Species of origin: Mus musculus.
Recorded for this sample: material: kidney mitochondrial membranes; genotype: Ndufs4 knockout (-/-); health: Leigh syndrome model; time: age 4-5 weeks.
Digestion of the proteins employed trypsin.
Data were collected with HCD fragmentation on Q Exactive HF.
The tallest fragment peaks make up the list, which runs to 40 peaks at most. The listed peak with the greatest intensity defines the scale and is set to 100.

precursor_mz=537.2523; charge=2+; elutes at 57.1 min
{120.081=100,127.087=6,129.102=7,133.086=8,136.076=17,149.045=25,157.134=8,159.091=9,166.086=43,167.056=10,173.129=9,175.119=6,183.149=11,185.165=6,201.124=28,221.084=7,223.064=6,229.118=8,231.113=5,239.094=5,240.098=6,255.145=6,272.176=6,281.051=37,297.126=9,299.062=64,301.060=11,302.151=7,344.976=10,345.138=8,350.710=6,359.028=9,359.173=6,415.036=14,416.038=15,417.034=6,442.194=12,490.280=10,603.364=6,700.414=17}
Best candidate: ISEQFTAMF
Probability correct: 0.40
Observed mass: 1072.490 Da
Matched peaks: 120.081 = imm F, 166.086 = y1, 201.124 = b2, 173.129 = a2, 297.126 = y2, 345.138 = internal SEQ